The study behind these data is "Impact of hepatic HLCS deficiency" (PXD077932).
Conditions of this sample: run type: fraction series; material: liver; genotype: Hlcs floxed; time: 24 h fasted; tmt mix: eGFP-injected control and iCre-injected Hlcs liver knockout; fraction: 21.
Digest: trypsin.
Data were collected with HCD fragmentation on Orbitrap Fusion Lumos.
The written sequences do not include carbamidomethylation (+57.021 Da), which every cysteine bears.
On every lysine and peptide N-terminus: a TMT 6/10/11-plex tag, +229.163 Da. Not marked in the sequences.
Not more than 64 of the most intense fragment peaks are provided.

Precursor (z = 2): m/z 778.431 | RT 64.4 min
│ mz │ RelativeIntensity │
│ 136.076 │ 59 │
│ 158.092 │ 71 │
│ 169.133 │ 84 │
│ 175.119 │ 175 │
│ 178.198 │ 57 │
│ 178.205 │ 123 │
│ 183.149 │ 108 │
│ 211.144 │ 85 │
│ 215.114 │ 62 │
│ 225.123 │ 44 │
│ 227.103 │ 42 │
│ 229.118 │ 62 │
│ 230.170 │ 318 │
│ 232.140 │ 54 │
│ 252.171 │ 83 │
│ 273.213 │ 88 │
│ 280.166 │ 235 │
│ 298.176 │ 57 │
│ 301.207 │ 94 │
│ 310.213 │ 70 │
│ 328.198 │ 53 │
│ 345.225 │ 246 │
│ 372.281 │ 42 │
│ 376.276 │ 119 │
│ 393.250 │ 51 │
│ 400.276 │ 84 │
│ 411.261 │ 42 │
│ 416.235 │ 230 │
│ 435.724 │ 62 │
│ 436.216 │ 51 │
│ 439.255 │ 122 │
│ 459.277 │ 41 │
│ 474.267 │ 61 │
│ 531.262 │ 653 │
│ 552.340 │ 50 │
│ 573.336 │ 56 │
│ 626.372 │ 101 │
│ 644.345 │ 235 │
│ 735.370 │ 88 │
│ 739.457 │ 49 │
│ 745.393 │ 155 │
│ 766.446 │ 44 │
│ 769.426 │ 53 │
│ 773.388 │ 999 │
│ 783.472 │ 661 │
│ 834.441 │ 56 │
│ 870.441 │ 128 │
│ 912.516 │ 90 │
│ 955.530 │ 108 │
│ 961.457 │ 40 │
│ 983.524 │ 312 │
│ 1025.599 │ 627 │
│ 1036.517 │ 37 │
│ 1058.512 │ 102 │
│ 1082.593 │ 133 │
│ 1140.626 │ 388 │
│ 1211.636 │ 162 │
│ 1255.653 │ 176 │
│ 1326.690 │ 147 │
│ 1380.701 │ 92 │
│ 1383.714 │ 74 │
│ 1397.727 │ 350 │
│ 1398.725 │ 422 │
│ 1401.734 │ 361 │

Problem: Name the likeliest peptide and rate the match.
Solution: ADDLEPIVELGR - 0.99

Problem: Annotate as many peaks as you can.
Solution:
y1-NH3: 158.092
y1: 175.119
internal PI-CO: 183.149
internal PI: 211.144
y2-NH3: 215.114
internal EP: 227.103
internal DL: 229.118
whole tag: 230.170
y2: 232.140
a1: 273.213
b1: 301.207
internal PIV: 310.213
y3-NH3: 328.198
y3: 345.225
b2: 416.235
internal EPIV: 439.255
y4: 474.267
b3: 531.262
internal PIVEL: 552.340
y5: 573.336
b4: 644.345
a5: 745.393
y7-NH3: 766.446
precursor-H2O^2+: 769.426
b5: 773.388
y7: 783.472
b6: 870.441
y8: 912.516
a7: 955.530
b7: 983.524
y9: 1025.599
b8: 1082.593
y10: 1140.626
b9: 1211.636
y11: 1255.653

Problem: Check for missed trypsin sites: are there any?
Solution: No missed sites.

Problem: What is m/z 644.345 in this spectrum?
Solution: The ion b4 gives the peak at m/z 644.345; it corresponds to the first 4 residues (ADDL), charge 1+.

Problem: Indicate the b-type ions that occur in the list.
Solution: b1, b2, b3, b4, b5, b6, b7, b8 and b9.

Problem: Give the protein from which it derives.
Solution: Dual specificity mitogen-activated protein kinase kinase 6 (Map2k6, P70236), residues 50 to 61 (not unique: other genes encoding it, 1).